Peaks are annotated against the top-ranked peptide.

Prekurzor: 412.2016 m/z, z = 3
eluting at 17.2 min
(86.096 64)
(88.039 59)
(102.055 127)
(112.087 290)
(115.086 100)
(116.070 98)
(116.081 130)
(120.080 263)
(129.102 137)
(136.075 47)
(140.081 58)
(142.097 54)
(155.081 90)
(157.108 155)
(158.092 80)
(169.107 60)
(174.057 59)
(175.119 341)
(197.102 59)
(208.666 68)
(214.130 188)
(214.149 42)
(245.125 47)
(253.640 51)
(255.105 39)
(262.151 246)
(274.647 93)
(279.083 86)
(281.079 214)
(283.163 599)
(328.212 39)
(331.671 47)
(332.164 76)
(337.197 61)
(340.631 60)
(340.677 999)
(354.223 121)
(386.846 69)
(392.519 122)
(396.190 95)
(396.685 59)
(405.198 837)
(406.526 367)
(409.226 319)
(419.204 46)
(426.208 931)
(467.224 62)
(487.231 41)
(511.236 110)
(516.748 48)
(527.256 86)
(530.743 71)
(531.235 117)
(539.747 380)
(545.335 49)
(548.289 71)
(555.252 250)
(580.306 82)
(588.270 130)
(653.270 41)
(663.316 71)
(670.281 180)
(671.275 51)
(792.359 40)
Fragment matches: 88.039 -> imm D | 102.055 -> imm E | 112.087 -> imm R-NH3 | 120.080 -> imm F | 155.081 -> internal GP | 157.108 -> y1-H2O | 158.092 -> y1-NH3 | 175.119 -> y1 | 197.102 -> b2-NH3 | 214.130 -> b2 | 245.125 -> y2-NH3 | 262.151 -> y2 | 274.647 -> y4-NH3++ | 283.163 -> y4++ | 331.671 -> y5-H2O++ | 332.164 -> y5-NH3++ | 340.677 -> y5++ | 396.190 -> y6-H2O++ | 396.685 -> y6-NH3++ | 405.198 -> y6++ | 406.526 -> precursor-NH3+++ | 419.204 -> internal DRF | 426.208 -> b4 | 487.231 -> b8++ | 511.236 -> y8++ | 527.256 -> a5 | 530.743 -> b9++ | 531.235 -> y9-NH3++ | 539.747 -> y9++ | 548.289 -> y4-NH3 | 555.252 -> b5 | 663.316 -> y5-NH3 | 670.281 -> b6 | 792.359 -> y6-NH3
Peptide candidates:
1) RGPDEDRFSR (confidence 99%)
Formula: C50H79N19O18; Precursor error: -1.7 ppm; Protein: Eukaryotic translation initiation factor 3 subunit A (Eif3a, P23116); Protein positions: 970-979; Neutral mass: 1233.583 Da; Order not shown by the fragments: P3-D4, R7-F8

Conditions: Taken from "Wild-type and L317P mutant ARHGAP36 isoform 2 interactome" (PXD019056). Taxonomy: Mus musculus. Sample details: strain: NIH-3T3; material: fibroblast cells; treatment: retroviral transduction of ARHGAP36-LAP; time: 24 hours after transduction; medium: DMEM with 10% calf serum; extract: LAP tandem affinity purification (anti-GFP and S-protein beads), on-bead digest. Cleaved with trypsin.